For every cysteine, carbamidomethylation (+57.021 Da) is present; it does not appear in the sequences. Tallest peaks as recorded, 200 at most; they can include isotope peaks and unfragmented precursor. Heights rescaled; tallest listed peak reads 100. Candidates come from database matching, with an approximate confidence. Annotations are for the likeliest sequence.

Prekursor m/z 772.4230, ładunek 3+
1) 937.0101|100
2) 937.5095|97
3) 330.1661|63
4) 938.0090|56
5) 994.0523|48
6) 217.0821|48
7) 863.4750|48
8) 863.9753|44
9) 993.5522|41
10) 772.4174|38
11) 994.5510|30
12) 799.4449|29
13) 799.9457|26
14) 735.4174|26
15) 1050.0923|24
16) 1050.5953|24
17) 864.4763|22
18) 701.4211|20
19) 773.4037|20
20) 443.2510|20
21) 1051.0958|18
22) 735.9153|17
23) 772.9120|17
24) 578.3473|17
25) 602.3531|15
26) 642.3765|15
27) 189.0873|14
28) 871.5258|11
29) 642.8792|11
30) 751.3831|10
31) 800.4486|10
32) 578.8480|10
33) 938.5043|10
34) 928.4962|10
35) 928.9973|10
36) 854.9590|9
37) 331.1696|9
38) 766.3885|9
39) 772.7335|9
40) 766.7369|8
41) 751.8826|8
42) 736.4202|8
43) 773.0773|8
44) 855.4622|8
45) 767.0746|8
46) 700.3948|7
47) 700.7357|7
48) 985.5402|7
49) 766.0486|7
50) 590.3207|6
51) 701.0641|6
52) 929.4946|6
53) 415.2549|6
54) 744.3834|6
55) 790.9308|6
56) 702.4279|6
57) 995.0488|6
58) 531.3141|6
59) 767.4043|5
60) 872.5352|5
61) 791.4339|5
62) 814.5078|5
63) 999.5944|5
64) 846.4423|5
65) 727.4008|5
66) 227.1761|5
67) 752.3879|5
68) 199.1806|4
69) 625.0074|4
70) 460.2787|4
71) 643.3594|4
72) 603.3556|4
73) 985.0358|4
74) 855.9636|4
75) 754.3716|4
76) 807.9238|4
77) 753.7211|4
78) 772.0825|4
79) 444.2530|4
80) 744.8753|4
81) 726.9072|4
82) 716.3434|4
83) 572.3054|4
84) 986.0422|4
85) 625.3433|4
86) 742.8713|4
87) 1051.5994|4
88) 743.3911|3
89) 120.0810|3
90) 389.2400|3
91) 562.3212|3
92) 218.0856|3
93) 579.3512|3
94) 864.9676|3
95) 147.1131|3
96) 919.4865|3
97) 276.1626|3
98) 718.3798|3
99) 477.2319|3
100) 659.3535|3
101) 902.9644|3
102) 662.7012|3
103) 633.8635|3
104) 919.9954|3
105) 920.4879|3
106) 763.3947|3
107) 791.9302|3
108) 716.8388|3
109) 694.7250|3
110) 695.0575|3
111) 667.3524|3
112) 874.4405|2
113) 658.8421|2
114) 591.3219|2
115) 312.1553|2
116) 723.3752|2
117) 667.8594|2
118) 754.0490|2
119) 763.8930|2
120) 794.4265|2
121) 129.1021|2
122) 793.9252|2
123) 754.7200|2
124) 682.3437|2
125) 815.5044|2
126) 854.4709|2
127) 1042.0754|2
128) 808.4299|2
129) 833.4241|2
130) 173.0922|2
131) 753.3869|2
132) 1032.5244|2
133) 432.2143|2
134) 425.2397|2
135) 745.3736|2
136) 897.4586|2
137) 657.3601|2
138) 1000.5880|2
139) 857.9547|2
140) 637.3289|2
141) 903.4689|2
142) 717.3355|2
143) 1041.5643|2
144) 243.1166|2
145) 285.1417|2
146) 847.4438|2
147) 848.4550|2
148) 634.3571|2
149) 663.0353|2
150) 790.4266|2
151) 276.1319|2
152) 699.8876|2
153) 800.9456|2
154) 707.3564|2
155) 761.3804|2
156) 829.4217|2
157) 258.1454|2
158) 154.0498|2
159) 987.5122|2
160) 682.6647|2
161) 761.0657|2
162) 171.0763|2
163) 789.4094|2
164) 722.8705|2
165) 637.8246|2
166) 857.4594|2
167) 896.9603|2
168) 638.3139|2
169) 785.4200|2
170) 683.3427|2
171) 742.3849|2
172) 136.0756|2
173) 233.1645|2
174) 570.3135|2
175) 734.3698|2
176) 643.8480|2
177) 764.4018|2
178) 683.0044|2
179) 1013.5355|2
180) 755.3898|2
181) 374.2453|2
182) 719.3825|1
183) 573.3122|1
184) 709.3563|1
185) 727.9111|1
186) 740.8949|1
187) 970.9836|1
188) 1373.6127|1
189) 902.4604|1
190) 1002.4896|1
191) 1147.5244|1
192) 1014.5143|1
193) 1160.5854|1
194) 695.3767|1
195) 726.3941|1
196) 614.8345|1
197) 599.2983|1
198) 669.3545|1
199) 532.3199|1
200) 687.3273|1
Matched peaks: y1 = 147.11, y3 = 389.24, y4 = 460.28, y5 = 531.31, y6 = 602.35, y7 = 701.42, y8 = 814.51, y9 = 871.53, y10 = 999.59, y11^2 = 578.35, y12^2 = 642.38, y13^2 = 735.42, y14^2 = 799.44, y15^2 = 863.48, y16^2 = 937.01, y17^2 = 993.55, y17^3 = 662.70, y18^2 = 1050.09, y18^3 = 700.39, b2 = 217.08, b3 = 330.17, b4 = 443.25, b5 = 590.32, b6 = 718.38, b7 = 846.44, b8 = 1032.52, b9 = 1160.59, b10^2 = 658.84, b11^2 = 722.87, b12^2 = 751.38, b13^2 = 807.92, b14^2 = 857.46, b16^2 = 928.50, y1-H2O = 129.10, y2-H2O = 258.15, y12-NH3^2 = 633.86, y13-NH3^2 = 726.91, y14-NH3^2 = 790.93, y15-H2O^2 = 854.47, y15-NH3^2 = 854.96, y17-NH3^2 = 985.04, b3-H2O = 312.16, b4-H2O = 425.24, b5-H2O = 572.31, b8-H2O = 1014.51, b12-NH3^2 = 742.87, b16-H2O^2 = 919.49, a2 = 189.09, a4 = 415.25, a5 = 562.32, int(LL-CO) = 199.18, int(LL) = 227.18, int(LLF) = 374.25, immonium F = 120.08, b2 13C = 218.09, b3 13C = 331.17, b4 13C = 444.25, y5 13C = 532.32, b5-H2O 13C = 573.31, y11^2 13C = 578.85, y11^2 13C2 = 579.35, b5 13C = 591.32, y6 13C = 603.36, y12^2 13C = 642.88, y17^3 13C = 663.04, y18^3 13C = 700.74, y18^3 13C2 = 701.06, y7 13C = 702.43, b6 13C = 719.38, b11^2 13C = 723.38, y13^2 13C = 735.92, y13^2 13C2 = 736.42, b12^2 13C = 751.88, b12^2 13C2 = 752.39, y14-NH3^2 13C = 791.43, y14-NH3^2 13C2 = 791.93, y14^2 13C = 799.95, y14^2 13C2 = 800.45, y14^2 13C3 = 800.95, b13^2 13C = 808.43, y8 13C = 815.50, b7 13C = 847.44, y15-NH3^2 13C = 855.46, y15-NH3^2 13C2 = 855.96, b14^2 13C = 857.95, y15^2 13C = 863.98, y15^2 13C2 = 864.48, y9 13C = 872.54, b16-H2O^2 13C = 920.00, b16^2 13C = 929.00, b16^2 13C2 = 929.49, y16^2 13C = 937.51, y16^2 13C2 = 938.01, y16^2 13C3 = 938.50, y17-NH3^2 13C = 985.54, y17-NH3^2 13C2 = 986.04, y17^2 13C = 994.05, y17^2 13C2 = 994.55, y17^2 13C3 = 995.05, y18^2 13C = 1050.60, y18^2 13C2 = 1051.10, y18^2 13C3 = 1051.60
ID: SELLFQQWQRQGLVAAALEK
Assignment confidence: 99%
Modified residues: none
Chemical formula: C105H167N29O30
Monoisotopic mass: 2314.2434 Da
Precursor mass error: +1.6 ppm
Intensity explained: 79%
Bonds covered: 17 of 19
Residues the ladder does not order: S1-E2, L18-E19

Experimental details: MS2 fragmentation method: HCD. The peptides are synthetic standards.